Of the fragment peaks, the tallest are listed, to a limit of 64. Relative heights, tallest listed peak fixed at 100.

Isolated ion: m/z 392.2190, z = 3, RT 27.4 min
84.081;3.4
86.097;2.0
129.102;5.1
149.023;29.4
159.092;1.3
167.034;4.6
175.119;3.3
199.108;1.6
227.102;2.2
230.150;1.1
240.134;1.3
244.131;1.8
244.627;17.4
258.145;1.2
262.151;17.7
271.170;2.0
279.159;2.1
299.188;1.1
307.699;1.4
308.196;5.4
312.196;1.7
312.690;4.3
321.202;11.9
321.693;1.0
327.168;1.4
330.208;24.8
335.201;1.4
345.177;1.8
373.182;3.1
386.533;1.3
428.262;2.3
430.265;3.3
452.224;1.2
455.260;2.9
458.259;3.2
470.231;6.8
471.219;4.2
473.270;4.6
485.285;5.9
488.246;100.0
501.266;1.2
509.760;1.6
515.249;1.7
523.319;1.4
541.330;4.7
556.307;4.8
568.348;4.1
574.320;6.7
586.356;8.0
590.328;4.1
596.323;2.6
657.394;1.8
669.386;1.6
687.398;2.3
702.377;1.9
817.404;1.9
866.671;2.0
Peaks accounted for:
  175.119 y1+
  262.151 y2+
  488.246 y4+
  244.627 y4++
  702.377 y6+
  817.404 y7+
  230.150 b2+
  473.270 b4+
  574.320 b5+
  687.398 b6+
  373.182 y3-H2O+
  470.231 y4-H2O+
  471.219 y4-NH3+
  455.260 b4-H2O+
  556.307 b5-H2O+
  669.386 b6-H2O+
  335.201 b6-H2O++
  199.108 int PE-CO
  227.102 int PE
  244.131 int KD
  327.168 int KDT-H2O
  345.177 int KDT
  458.259 int KDTL
  84.081 immonium K-NH3
  86.097 immonium L/I
Matches:
1. TKKDTLPESR (0.99)
Molecular formula: C49H87N15O18
Precursor mass error: -0.2 ppm
Explained intensity: 58%
Bonds covered: 7 of 9
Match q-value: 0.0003
Protein's organism: Mus musculus
Order not shown by the fragments: T1-K2, P7-E8

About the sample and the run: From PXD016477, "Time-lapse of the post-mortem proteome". Species sampled: Mus musculus. The sample: strain: CBB6F1; material: mandible (dentary); genotype: wild type; treatment: post-mortem at 21 °C; time: 24 h post-mortem. For digestion, trypsin was used. Measured on Q Exactive.